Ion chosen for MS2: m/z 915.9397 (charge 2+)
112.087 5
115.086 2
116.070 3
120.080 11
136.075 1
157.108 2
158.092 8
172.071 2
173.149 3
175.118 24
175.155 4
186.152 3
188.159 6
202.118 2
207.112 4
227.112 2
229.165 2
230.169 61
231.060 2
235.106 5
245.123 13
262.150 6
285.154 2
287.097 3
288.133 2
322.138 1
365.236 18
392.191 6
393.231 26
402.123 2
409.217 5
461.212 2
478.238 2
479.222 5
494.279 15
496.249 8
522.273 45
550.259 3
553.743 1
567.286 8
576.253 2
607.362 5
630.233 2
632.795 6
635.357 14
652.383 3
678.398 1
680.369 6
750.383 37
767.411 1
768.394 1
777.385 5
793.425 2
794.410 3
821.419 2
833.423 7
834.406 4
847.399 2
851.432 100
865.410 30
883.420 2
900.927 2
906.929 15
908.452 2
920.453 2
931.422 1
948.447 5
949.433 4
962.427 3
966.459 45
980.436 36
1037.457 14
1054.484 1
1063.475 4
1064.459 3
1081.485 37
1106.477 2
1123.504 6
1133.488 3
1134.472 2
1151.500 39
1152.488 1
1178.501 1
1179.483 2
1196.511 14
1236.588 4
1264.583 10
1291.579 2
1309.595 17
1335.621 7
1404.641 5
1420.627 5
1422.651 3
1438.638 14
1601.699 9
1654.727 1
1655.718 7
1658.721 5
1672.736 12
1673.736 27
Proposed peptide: (+229.16)-YELDDDGNLASFSR (secure, 99%)
Modified residues: a TMT 6/10/11-plex tag on the N-terminus; Molecular formula: C76[13C]4H120N19[15N]O29; Backbone bonds with an ion: 13 of 13; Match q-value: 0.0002; Protein: Uncharacterized protein (CHLRE_09g387912v5, A0A2K3DDV8); Position in protein: 273-286; Protein's organism: Chlamydomonas reinhardtii; Observed mass: 1829.865 Da
Labelled peaks:
mz,ion
175.118,y1
262.150,y2
409.217,y3
496.249,y4
567.286,y5
680.369,y6
794.410,y7
851.432,y8
966.459,y9
1081.485,y10
1196.511,y11
1309.595,y12
1438.638,y13
393.231,b1
522.273,b2
635.357,b3
750.383,b4
865.410,b5
980.436,b6
1037.457,b7
1151.500,b8
1264.583,b9
1335.621,b10
1422.651,b11
157.108,y1-H2O
158.092,y1-NH3
245.123,y2-NH3
392.191,y3-NH3
478.238,y4-H2O
479.222,y4-NH3
550.259,y5-NH3
777.385,y7-NH3
833.423,y8-H2O
834.406,y8-NH3
948.447,y9-H2O
949.433,y9-NH3
1063.475,y10-H2O
1064.459,y10-NH3
1178.501,y11-H2O
1179.483,y11-NH3
1291.579,y12-H2O
1420.627,y13-H2O
847.399,b5-H2O
962.427,b6-H2O
1133.488,b8-H2O
1134.472,b8-NH3
1404.641,b11-H2O
365.236,a1
494.279,a2
607.362,a3
1123.504,a8
1236.588,a9
906.929,parent-H2O 2+
172.071,internal-GN
207.112,internal-SF-CO
231.060,internal-DD
235.106,internal-SF
285.154,internal-GNL
287.097,internal-DGN
322.138,internal-SFS
402.123,internal-DDGN
112.087,Imm-R-NH3
120.080,Imm-F
136.075,Imm-Y
230.169,intact tag

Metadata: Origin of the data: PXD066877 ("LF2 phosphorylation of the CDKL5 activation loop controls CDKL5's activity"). The biological source of the sample is Chlamydomonas reinhardtii. Sample conditions: method: TMT 6-plex, Q Exactive Plus. Protease used: trypsin. Fragmentation by HCD.